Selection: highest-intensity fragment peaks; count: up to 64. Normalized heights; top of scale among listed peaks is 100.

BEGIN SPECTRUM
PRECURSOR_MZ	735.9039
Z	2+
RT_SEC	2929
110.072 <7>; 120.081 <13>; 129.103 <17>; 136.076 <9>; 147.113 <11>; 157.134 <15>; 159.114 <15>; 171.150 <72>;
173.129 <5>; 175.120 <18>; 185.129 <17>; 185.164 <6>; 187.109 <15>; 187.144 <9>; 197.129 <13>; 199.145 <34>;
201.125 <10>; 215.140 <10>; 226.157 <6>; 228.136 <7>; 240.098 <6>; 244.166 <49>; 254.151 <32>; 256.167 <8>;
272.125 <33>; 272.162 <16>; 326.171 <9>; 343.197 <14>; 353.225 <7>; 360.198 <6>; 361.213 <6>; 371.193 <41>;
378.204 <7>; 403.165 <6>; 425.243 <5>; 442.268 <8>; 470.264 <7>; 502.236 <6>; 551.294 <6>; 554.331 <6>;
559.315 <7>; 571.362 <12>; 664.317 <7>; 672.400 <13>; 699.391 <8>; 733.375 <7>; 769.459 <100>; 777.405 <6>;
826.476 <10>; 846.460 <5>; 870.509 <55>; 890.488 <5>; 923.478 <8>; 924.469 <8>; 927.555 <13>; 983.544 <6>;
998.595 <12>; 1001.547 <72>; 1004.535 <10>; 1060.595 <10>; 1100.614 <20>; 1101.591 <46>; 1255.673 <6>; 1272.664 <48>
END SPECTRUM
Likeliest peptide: VVGDVMTPTPLSVR (almost certain)
Modifications: none; Monoisotopic mass: 1469.7912 Da; Bond coverage: 9 of 13; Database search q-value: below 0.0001
Fragment matches:
mz,ion
175.12,y1
571.36,y5
672.40,y6
769.46,y7
870.51,y8
1001.55,y9
1100.61,y10
1272.66,y12
199.15,b2
256.17,b3
371.19,b4
470.26,b5
554.33,y5-NH3
983.54,y9-H2O
171.15,a2
343.20,a4
442.27,a5
159.11,int SV-CO
173.13,int LS-CO
187.11,int SV
201.13,int LS
272.13,int VGD
403.17,int GDVM

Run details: Proteolysis: trypsin. Peptide fragmentation: HCD.